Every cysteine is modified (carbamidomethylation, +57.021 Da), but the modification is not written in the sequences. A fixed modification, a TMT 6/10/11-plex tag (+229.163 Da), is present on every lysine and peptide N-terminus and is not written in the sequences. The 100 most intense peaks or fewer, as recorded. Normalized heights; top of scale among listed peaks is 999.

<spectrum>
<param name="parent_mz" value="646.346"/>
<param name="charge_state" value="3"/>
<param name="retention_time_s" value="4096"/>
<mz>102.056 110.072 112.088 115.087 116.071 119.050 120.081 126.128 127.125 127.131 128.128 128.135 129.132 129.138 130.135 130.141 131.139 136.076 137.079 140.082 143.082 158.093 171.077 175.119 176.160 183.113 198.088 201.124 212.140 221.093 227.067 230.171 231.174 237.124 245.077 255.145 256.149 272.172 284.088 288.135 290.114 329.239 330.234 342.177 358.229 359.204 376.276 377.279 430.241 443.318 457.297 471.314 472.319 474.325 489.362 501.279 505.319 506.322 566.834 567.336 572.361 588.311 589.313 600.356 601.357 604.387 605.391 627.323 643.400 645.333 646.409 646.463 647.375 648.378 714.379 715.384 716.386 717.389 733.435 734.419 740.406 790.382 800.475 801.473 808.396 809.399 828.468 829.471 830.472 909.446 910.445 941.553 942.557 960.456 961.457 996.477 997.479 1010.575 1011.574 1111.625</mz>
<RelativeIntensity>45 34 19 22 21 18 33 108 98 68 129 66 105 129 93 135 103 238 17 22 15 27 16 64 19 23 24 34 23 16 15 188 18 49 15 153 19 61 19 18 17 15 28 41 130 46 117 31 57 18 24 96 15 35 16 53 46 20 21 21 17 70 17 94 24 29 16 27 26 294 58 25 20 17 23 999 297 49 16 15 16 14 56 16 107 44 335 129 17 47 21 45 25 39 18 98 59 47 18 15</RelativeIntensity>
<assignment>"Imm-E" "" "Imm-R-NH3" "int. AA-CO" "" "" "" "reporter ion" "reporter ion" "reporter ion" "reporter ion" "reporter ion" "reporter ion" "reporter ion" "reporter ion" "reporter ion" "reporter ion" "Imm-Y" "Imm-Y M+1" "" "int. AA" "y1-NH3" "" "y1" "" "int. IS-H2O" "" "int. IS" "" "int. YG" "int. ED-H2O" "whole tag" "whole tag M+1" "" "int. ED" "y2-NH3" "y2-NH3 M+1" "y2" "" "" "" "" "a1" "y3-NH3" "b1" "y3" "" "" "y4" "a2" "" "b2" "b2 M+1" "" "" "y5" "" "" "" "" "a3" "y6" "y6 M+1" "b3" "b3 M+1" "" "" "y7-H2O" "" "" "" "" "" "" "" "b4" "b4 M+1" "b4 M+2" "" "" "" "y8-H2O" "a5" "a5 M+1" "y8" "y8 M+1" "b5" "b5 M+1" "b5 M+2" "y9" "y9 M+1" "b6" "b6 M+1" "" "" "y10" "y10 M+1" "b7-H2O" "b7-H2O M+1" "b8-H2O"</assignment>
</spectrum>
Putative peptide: QLEDIISTYGSAASPR (prob. 99%)
Elemental formula: C81[13C]4H138N21[15N]O29
Calculated monoisotopic mass: 1936.0105 Da
Share of listed intensity explained: 80%
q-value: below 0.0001
Observed mass: 1936.016 Da

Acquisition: Sample species: Mus musculus. Conditions of this sample: material: skeletal muscle. The proteins had been digested by trypsin. The instrument used was Q Exactive HF.